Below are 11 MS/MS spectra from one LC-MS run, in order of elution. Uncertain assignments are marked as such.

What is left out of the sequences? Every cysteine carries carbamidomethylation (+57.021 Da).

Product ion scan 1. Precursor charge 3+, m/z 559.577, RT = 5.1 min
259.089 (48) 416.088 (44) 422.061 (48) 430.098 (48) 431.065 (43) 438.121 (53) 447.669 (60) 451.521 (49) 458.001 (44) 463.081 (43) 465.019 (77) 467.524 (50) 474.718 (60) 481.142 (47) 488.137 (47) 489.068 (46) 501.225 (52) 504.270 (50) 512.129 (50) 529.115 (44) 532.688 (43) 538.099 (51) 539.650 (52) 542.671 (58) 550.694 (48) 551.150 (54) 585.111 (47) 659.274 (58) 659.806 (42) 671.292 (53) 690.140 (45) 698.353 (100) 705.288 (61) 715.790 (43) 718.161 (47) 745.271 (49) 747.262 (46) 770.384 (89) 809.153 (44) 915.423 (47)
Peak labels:
- y5, 504.270
- y7, 698.353
- b7, 745.271
- y9-NH3, 915.423
Top candidate: PATGCEEYAGHGQATK
Match probability: 0.55
Competing matches: none of these (prob. 0.45)

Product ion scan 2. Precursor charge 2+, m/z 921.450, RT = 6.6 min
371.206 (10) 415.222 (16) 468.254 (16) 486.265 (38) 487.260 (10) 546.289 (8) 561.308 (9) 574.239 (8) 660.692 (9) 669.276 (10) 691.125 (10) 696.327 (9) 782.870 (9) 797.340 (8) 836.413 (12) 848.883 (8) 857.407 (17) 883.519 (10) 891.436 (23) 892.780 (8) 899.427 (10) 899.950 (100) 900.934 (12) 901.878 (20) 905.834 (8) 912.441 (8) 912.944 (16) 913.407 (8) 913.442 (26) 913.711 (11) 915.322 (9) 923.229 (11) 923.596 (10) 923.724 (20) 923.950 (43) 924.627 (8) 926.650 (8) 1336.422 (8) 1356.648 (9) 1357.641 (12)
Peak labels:
- y4, 546.289
- y12, 1356.648
- y16^2, 857.407
- b4, 415.222
- b5, 486.265
- y16-NH3^2, 848.883
- b5-H2O, 468.254
- b15-NH3^2, 782.870
- parent-H2O^2, 912.441
- parent-NH3^2, 912.944
- parent-NH3^2+i, 913.442
- y12+i, 1357.641
Top candidate: KTGQAPGYSYTAANK(carb)NK
Match probability: 0.20
Competing matches: KTGQAPGYSYTAANKNK(carb) (prob. 0.15); none of these (prob. 0.65)
These differ only in where the modification sits.

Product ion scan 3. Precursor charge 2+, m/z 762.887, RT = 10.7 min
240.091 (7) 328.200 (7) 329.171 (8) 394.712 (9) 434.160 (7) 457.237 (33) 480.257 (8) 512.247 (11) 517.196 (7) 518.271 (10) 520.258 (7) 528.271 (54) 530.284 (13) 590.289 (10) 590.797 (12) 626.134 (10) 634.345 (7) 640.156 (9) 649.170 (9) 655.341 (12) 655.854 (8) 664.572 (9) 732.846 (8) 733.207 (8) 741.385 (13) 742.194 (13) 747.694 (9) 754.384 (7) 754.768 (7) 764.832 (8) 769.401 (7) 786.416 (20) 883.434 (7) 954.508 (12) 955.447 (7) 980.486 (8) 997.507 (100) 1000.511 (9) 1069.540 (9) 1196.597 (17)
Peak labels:
- y4, 518.271
- y6, 786.416
- y8, 997.507
- y10, 1196.597
- y11^2, 655.341
- b4, 457.237
- b5, 528.271
- y7-NH3, 883.434
- y8-NH3, 980.486
- y10-NH3^2, 590.289
- parent-NH3^2, 754.384
Top candidate: SQIQAPNPK(carb)QQSR
Match probability: 0.85
Competing matches: none of these (prob. 0.15)
Calculated monoisotopic mass: 1523.7805 Da
Cleavages seen: 6 of 12
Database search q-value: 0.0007
Order taken from the database: S1-Q2, P6-N7, P8-K9, Q10-R13

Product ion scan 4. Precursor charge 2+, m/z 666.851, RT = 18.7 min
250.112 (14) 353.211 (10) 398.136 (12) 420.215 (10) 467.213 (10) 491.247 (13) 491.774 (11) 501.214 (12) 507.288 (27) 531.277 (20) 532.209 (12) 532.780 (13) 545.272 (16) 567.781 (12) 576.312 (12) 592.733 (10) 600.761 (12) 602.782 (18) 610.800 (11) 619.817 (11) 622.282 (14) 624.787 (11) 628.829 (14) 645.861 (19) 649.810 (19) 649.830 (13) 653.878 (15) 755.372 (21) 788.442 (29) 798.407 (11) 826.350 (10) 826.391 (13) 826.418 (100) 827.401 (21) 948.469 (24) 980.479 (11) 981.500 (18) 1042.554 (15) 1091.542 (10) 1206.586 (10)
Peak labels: nothing assigned
Top candidate: unassigned

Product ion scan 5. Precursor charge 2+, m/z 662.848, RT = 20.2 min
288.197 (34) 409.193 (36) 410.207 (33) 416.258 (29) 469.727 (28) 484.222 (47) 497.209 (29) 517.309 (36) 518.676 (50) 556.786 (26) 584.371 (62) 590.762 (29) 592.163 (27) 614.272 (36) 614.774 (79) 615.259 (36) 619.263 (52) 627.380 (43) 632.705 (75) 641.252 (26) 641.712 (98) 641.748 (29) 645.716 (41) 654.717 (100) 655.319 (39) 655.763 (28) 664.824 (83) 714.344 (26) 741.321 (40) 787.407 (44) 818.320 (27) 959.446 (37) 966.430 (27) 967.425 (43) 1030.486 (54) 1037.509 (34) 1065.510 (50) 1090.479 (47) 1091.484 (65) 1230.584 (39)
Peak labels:
- y5, 584.371
- b5, 497.209
- b7, 741.321
- b9, 966.430
- b10, 1065.510
- a10, 1037.509
Top candidate: AD(-h2o)DGRPFPQVIK
Match probability: 0.20
Competing matches: ADD(-h2o)GRPFPQVIK (prob. 0.20); none of these (prob. 0.60)
These differ only in where the modification sits.

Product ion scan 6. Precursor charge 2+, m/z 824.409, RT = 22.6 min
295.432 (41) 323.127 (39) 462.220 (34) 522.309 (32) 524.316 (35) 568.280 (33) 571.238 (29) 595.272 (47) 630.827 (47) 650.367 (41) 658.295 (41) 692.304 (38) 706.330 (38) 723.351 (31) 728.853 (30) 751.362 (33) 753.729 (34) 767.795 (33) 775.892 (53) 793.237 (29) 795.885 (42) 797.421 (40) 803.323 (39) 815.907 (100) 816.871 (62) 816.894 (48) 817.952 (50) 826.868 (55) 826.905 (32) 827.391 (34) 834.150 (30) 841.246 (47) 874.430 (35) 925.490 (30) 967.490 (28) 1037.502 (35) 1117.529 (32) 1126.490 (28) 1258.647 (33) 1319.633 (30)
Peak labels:
- y4, 522.309
- y5, 650.367
- y6, 797.421
- y7, 925.490
- y13^2, 775.892
- b6, 595.272
- b7, 723.351
- b12-NH3, 1319.633
- b13-NH3^2, 728.853
- parent-NH3^2, 815.907
Top candidate: PSSVSHQQFQPLHR
Match probability: 0.70
Competing matches: none of these (prob. 0.30)

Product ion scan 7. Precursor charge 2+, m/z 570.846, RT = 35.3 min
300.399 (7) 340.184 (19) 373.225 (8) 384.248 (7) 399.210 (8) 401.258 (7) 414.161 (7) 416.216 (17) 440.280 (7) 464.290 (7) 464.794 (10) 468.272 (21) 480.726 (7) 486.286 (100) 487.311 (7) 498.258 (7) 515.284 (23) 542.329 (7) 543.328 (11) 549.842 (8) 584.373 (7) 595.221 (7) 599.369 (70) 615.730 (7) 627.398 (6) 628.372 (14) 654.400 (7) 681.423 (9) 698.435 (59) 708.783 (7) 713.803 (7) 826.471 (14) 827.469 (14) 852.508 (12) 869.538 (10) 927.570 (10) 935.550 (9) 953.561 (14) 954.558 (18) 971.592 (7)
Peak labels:
- y4, 486.286
- y5, 599.369
- y6, 698.435
- y7, 869.538
- b5, 542.329
- y4-H2O, 468.272
- y7-NH3, 852.508
- y8-NH3, 953.561
- internal-IPE, 340.184
Top candidate: AVTK(carb)VIPELK
Match probability: 0.35
Competing matches: none of these (prob. 0.65)

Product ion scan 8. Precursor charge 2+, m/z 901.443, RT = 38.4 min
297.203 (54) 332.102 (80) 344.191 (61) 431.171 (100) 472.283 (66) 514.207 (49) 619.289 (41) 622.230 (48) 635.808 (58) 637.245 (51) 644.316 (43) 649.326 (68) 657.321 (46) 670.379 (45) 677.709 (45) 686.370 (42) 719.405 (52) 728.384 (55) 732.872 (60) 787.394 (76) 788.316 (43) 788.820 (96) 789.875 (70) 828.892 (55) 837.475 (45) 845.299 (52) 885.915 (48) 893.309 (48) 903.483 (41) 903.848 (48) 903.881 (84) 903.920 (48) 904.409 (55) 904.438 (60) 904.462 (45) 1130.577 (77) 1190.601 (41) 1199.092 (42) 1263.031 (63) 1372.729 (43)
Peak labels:
- y9, 904.409
Top candidate: RPKSSREGSGGPQESSR
Match probability: 0.35
Competing matches: none of these (prob. 0.65)

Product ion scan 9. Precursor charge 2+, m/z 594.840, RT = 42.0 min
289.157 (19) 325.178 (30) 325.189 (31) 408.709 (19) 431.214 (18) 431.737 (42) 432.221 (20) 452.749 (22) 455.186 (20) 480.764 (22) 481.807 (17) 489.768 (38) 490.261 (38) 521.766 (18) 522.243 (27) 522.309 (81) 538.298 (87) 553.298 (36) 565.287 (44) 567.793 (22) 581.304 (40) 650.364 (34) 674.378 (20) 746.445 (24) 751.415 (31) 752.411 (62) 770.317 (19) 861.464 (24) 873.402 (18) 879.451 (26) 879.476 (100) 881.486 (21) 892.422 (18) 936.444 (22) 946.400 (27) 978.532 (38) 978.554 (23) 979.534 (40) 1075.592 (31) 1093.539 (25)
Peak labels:
- y4, 522.309
- y5, 650.364
- y6, 751.415
- y7, 879.476
- y8, 978.554
- y8^2, 489.768
- y9, 1075.592
- y9^2, 538.298
- y7-H2O, 861.464
- y8-H2O^2, 480.764
Top candidate: IPVQTQHPIR
Match probability: 0.99
Calculated monoisotopic mass: 1187.6775 Da
Cleavages seen: 6 of 9
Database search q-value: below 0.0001
Specificity: one end was not made by the enzyme
Order taken from the database: H7-R10

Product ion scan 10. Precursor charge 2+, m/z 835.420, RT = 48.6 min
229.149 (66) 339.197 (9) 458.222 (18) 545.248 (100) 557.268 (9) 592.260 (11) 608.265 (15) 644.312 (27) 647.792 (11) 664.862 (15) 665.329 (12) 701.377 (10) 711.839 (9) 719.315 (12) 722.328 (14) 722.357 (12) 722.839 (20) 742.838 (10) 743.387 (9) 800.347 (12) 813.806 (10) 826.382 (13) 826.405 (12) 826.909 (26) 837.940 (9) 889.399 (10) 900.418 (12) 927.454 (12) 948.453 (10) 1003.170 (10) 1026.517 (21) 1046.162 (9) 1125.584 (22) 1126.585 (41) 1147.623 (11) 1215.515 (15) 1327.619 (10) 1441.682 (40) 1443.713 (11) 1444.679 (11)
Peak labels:
- y2, 229.149
- y5, 458.222
- y6, 545.248
- y7, 644.312
- y8, 743.387
- y14^2, 722.328
- b8, 927.454
- b9, 1026.517
- b10, 1125.584
- b14, 1441.682
- parent-H2O^2, 826.405
- parent-NH3^2, 826.909
Top candidate: LLPDHTYSVVSGGDPL
Match probability: 0.90
Calculated monoisotopic mass: 1668.8359 Da
Cleavages seen: 6 of 15
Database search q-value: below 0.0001
Specificity: one end was not made by the enzyme
Order taken from the database: P3-S8, G12-D14, P15-L16

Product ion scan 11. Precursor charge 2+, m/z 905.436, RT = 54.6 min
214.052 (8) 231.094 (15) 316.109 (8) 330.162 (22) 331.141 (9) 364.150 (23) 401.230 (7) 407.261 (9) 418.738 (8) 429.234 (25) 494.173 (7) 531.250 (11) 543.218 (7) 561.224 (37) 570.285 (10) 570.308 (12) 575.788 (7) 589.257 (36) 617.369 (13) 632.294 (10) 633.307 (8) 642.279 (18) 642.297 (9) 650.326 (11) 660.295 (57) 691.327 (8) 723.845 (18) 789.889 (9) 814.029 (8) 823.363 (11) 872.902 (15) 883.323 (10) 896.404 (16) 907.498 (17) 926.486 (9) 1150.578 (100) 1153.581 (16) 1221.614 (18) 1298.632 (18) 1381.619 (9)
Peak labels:
- y10, 1150.578
- y10^2, 575.788
- y11, 1221.614
- y12, 1381.619
- y12^2, 691.327
- b2, 231.094
- b3, 330.162
- b4, 429.234
- b5, 589.257
- b6, 660.295
- b6-H2O, 642.297
- internal-VCA, 331.141
Top candidate: TEVVCAPPTAYIDFAR
Match probability: 0.90
Calculated monoisotopic mass: 1808.8767 Da
Cleavages seen: 5 of 15
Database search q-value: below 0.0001
Specificity: one end was not made by the enzyme
Order taken from the database: T1-E2, P7-R16

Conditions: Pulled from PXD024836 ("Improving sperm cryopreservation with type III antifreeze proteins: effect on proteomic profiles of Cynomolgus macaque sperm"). Sample conditions: organism: Macaca fascicularis; material: sperm. Cleavage enzyme: trypsin. Measurements were performed with timsTOF Pro as the instrument.